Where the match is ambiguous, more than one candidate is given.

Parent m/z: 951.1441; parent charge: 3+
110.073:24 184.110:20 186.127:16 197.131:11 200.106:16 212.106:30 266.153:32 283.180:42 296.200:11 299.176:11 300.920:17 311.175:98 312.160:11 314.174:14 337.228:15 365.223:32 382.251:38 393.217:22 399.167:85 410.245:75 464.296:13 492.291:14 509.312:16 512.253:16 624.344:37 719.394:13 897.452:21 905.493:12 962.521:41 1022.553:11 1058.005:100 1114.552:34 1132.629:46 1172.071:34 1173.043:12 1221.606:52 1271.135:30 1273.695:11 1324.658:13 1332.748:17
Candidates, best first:
1. [Carbamidomethyl]-GPVVVDIPVDYSHNYELGSQLIHGEG (uncertain)
Measured neutral mass: 2850.410 Da
What each peak is: 399.17 (y4), 512.25 (y5), 897.45 (y9), 1058.01 (y19^2+), 1114.55 (y20^2+), 1172.07 (y21^2+), 1221.61 (y22^2+), 1271.14 (y23^2+), 212.11 (b2), 311.18 (b3), 410.25 (b4), 509.31 (b5), 624.34 (b6), 184.11 (a2), 283.18 (a3), 382.25 (a4), 197.13 (PV internal), 296.20 (PVV internal), 312.16 (PVD internal), 314.17 (VVD internal), 110.07 (imm. H)

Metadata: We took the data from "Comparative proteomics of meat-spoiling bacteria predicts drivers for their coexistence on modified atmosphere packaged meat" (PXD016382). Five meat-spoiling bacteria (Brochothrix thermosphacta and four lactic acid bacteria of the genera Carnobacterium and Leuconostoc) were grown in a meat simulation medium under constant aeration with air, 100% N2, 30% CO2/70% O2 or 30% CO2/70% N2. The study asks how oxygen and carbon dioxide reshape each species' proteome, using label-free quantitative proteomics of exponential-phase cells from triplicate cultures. Sample conditions: material: bacterial cells; medium: meat simulation medium; time: exponential growth phase. Protein digestion was performed with trypsin. Spectra were recorded on Q Exactive HF-X using HCD fragmentation.